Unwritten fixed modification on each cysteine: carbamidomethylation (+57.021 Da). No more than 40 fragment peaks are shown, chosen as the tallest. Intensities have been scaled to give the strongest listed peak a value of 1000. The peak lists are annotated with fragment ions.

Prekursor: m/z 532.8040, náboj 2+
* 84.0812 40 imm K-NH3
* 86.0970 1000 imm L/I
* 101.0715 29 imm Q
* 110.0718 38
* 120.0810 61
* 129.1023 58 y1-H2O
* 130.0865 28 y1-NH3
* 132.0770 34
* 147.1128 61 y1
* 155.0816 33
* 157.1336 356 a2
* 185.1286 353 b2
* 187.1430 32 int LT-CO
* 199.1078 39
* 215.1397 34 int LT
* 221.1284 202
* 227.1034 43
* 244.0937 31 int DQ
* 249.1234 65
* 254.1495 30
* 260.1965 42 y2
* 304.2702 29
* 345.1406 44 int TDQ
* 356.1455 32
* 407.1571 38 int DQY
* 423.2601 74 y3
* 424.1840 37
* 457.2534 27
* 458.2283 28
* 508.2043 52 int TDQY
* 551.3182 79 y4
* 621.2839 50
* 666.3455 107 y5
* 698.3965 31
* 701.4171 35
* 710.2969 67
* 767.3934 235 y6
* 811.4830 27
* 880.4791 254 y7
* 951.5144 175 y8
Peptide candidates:
1. IALTDQYLK, 0.99
Mods: none
Formula: C49H81N11O15
Monoisotopic mass: 1063.5914 Da
Cleavages seen: 8 of 8
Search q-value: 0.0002
From protein: Ribosomal protein RPL14 (TGGT1_267060, S7VPP6)
Residues: 80-88

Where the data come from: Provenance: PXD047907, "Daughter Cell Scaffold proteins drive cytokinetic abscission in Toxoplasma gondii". The biological source of the sample is Toxoplasma gondii GT1. Tachyzoite lysates immunoprecipitated with anti-HA (Protein A beads); inputs urea/trypsin digested, IPs digested with iST kit (Trypsin/LysC); nanoLC C18 90 min gradient on Q Exactive HF, DDA top20 HCD. Recorded for this sample: material: tachyzoites. The enzyme used for digestion was trypsin.